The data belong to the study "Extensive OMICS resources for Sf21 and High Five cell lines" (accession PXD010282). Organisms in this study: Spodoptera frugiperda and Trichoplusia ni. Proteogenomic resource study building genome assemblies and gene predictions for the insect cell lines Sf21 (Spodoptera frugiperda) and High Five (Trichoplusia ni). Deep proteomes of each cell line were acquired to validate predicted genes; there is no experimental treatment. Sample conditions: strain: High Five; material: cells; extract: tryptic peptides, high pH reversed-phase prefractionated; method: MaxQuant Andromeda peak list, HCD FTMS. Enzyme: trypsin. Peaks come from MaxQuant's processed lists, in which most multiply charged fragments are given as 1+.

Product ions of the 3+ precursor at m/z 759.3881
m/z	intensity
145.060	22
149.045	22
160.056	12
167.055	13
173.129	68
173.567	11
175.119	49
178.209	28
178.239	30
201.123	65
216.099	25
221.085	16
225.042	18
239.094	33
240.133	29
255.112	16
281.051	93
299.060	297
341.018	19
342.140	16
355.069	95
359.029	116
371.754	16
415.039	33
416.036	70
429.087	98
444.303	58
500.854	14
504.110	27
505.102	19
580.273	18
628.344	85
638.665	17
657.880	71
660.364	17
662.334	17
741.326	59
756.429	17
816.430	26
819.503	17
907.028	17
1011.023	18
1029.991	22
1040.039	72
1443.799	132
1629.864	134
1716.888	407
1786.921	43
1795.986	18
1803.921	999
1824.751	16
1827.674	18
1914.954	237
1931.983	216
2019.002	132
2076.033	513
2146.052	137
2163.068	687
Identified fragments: int(SG) at 145.060, a2+ at 173.129, y1+ at 175.119, b2+ at 201.123, int(SQ) at 216.099, b3-H2O+ at 240.133, y3+ at 444.303, y11++ at 657.880, y6-NH3+ at 756.429, y12+ at 1443.799, y14+ at 1629.864, y15+ at 1716.888, y16+ at 1803.921, y17-NH3+ at 1914.954, y17+ at 1931.983, y18+ at 2019.002, y19+ at 2076.033, y20-NH3+ at 2146.052, y20+ at 2163.068
Sequences that fit:
1. ISGSQSSDAENQSLVLTDLRR [very high, 99%]
PTMs: none
Formula: C92H158N30O37
Theoretical neutral mass: 2275.1404 Da
Precursor mass error: +0.9 ppm
Explained intensity: 72%
Cleavages seen: 11 of 20
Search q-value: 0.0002
Protein match: Leucine-rich repeat flightless-interacting protein 2 isoform X1 (LOC113504453, A0A7E5WP99)
Protein positions: 82-102
Measured neutral mass: 2275.142 Da
Stretches of unproven order: D8-A9, N11-D18, L19-R20